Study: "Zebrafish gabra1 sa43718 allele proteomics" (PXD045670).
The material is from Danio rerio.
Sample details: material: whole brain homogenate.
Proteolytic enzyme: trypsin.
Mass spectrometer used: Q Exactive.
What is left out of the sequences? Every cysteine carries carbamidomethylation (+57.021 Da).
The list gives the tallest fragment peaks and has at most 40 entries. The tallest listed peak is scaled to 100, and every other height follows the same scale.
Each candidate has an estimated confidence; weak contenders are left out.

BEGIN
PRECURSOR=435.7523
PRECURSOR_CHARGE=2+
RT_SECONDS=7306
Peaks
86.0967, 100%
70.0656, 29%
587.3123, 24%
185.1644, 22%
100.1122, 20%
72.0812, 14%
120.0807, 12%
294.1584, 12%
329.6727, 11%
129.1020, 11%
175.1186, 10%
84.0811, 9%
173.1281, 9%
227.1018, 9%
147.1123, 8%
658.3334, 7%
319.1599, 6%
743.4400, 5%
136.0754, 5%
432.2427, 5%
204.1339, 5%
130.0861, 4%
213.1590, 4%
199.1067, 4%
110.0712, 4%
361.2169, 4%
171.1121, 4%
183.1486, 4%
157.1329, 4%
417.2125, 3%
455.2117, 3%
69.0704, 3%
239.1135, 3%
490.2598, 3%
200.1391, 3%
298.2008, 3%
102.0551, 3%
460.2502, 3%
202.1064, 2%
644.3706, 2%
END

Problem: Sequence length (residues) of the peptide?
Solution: 8 residues long.

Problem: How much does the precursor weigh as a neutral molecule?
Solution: Result 869.490 Da; calc: (m/z − 1.00728) × 2.

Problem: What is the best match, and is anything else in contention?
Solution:
1. IGIPESVR - high, 90%

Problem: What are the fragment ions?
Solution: L/I immonium (86.0967), P immonium (70.0656), y5 (587.3123), V immonium (72.0812), y5^2 (294.1584), y1 (175.1186), internal PE (227.1018), internal PE-CO (199.1067), y3 (361.2169), b2 (171.1121), y4 (490.2598), E immonium (102.0551)